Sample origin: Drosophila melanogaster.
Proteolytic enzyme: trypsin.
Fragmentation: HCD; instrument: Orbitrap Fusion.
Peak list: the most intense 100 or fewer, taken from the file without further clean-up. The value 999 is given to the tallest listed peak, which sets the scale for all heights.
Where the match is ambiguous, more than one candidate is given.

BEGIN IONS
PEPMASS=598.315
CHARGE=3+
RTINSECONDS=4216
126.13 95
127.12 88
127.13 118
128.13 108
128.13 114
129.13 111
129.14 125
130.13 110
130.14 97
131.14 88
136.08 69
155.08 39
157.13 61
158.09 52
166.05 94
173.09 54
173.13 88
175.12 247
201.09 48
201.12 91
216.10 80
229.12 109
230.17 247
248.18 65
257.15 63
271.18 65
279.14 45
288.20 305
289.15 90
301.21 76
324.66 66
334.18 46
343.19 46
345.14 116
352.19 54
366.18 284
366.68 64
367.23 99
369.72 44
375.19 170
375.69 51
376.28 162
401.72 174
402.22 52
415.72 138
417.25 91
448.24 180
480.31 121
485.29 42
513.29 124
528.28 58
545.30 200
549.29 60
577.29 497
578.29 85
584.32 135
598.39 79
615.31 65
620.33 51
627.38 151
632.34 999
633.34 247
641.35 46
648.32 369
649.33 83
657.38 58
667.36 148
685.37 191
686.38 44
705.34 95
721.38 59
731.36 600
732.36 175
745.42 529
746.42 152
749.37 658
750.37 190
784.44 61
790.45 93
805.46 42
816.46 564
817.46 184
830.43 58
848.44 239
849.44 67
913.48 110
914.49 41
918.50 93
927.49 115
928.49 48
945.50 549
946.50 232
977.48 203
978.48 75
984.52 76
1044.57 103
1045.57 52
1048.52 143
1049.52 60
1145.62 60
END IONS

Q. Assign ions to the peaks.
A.
- y_1, 175.12
- y_2, 288.20
- y_3, 417.25
- y_4, 545.30
- y_5, 632.34
- y_6, 745.42
- y_7, 816.46
- y_8, 945.50
- y_9, 1044.57
- y_10, 1145.62
- b_1, 301.21
- b_2, 448.24
- b_3, 577.29
- b_4, 648.32
- b_5, 749.37
- b_6, 848.44
- b_7, 977.48
- b_8, 1048.52
- y_1-NH3, 158.09
- y_2-NH3, 271.18
- y_4-NH3, 528.28
- y_5-NH3, 615.31
- y_8-H2O, 927.49
- b_3-CH4SO, 513.29
- b_4-CH4SO, 584.32
- b_5-CH4SO, 685.37
- b_5-H2O, 731.36
- b_6-CH4SO, 784.44
- b_6-H2O, 830.43
- b_7-CH4SO, 913.48
- b_8-CH4SO, 984.52
- a_3, 549.29
- a_4, 620.33
- a_5, 721.38
- internal AT-H2O, 155.08
- internal AT, 173.09
- internal TV-CO, 173.13
- internal EA, 201.09
- internal TV, 201.12
- internal SQ, 216.10
- internal VE, 229.12
- internal SQE, 345.14
- whole tag, 230.17
- reporter ion, 126.13
- reporter ion, 127.12
- reporter ion, 127.13
- reporter ion, 128.13
- reporter ion, 128.13
- reporter ion, 129.13
- reporter ion, 129.14
- reporter ion, 130.13
- reporter ion, 130.14
- reporter ion, 131.14
- b_3 isotope, 578.29
- y_5 isotope, 633.34
- b_4 isotope, 649.33
- b_5-CH4SO isotope, 686.38
- b_5-H2O isotope, 732.36
- y_6 isotope, 746.42
- b_5 isotope, 750.37
- y_7 isotope, 817.46
- b_6 isotope, 849.44
- b_7-CH4SO isotope, 914.49
- y_8-H2O isotope, 928.49
- y_8 isotope, 946.50
- b_7 isotope, 978.48
- y_9 isotope, 1045.57
- b_8 isotope, 1049.52

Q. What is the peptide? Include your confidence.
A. (tmt)-AM(ox)EATVEAISQEIR, 0.99